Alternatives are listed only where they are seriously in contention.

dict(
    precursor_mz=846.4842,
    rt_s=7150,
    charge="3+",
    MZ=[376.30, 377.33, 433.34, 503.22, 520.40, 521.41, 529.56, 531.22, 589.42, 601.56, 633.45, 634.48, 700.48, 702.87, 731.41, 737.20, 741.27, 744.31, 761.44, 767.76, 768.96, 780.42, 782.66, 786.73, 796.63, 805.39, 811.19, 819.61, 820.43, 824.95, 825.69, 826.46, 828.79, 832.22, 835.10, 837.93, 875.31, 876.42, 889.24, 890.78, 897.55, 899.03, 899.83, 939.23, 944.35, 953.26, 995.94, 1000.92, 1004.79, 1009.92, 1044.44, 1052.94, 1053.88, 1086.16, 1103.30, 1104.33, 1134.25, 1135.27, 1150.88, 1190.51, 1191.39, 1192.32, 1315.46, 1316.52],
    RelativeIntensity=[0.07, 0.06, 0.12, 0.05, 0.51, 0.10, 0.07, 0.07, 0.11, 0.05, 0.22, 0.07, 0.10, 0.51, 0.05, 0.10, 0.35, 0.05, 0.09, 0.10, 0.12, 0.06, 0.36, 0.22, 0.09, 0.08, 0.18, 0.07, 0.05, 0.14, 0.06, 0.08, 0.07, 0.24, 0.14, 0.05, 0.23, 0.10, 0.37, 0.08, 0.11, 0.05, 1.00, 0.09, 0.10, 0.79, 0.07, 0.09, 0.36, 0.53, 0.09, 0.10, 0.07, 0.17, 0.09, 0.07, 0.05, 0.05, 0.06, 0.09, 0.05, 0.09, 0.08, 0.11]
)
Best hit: [TMT6plex]-LK[TMT6plex]PFLGSSDC[Carbamidomethyl]VNQISGK[TMT6plex]
Probability: 99%
Runners-up: n/a
Mods: a TMT 6/10/11-plex tag on the N-terminus, a TMT 6/10/11-plex tag on K2, carbamidomethylation on C10 and a TMT 6/10/11-plex tag on K17; Formula: C104[13C]12H192N25[15N]3O32S; Calculated monoisotopic mass: 2536.4292 Da; Explained intensity: 50%; Backbone bonds with an ion: 11 of 16; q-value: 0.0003; Measured neutral mass: 2536.431 Da; Order taken from the database: L1-K2, P3-L5, G6-S7, S8-D9
Assigned peaks:
- y1, 376.30
- y2, 433.34
- y3-17, 503.22
- y3, 520.40
- y3 isotope, 521.41
- b5(2+), 529.56
- b7(2+), 601.56
- y4, 633.45
- y4 isotope, 634.48
- b2, 700.48
- b9(2+), 702.87
- y12(2+), 741.27
- y5, 761.44
- b10(2+), 782.66
- b11(2+), 832.22
- y6, 875.31
- y6 isotope, 876.42
- b12(2+), 889.24
- b13(2+), 953.26
- b14(2+), 1009.92
- b15(2+), 1052.94

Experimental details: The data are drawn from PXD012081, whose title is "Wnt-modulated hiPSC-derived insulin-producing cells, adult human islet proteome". The sample material stems from Homo sapiens. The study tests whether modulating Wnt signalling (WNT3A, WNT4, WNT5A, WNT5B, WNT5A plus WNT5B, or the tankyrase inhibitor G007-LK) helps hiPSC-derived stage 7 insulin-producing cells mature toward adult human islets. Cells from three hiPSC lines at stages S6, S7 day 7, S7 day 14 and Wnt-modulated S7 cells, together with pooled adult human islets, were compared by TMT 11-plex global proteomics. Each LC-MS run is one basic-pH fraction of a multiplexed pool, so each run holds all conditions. Recorded for this sample: run type: fraction series; material: hiPSC-derived pancreatic endocrine cells and adult pancreatic islets (mixed in TMT pool); extract: basic pH reversed-phase peptide fraction. Cleaved with trypsin. Setup: Orbitrap Fusion, CID. Fragments were measured at unit resolution, so match them within 0.5 m/z.